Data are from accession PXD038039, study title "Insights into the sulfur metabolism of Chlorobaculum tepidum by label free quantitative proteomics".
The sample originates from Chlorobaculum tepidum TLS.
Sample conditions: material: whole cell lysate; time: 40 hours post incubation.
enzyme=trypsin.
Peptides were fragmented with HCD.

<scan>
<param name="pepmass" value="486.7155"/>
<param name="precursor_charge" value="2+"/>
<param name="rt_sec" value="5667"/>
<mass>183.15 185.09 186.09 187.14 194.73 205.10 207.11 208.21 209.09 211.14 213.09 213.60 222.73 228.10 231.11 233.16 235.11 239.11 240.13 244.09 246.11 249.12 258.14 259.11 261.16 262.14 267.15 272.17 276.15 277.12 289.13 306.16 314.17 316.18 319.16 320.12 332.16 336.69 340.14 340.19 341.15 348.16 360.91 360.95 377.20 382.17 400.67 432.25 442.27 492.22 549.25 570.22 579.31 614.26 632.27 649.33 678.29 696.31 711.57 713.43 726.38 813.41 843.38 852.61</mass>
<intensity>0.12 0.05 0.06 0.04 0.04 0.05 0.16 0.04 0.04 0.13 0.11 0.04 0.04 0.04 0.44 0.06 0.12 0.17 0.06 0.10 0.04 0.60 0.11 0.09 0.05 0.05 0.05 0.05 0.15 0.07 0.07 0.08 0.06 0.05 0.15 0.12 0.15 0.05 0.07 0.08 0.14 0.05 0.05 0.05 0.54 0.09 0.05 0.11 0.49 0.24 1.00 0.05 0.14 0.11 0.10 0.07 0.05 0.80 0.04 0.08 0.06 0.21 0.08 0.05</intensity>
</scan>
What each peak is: 306.16 y2 +MR, 377.20 y3 +A, 492.22 y4 +D, 549.25 y5 +G, 696.31 y6 +F, 843.38 y7 +F, 277.12 b2 +EF, 289.13 y2-NH3, 259.11 b2-H2O, 249.12 a2, 205.10 int. FG, 244.09 int. GDA, 320.12 int. FGD
Assignment: EFFGDAMR
P(correct): 99%
Also possible: n/a
Modified residues: none
Theoretical neutral mass: 971.4171 Da
Share of listed intensity explained: 44%
Protein match: Carbamoyl-phosphate synthase, medium subunit (carB1, Q8KBW0)
Precursor neutral mass: 971.416 Da
Residues whose order the peaks leave open: M7-R8
Likely co-fragmented peptide: SASFFIGDK [z=2] - 246.11 b3, 262.14 y2, 319.16 y3, 432.25 y4, 579.31 y5, 726.38 y6, 813.41 y7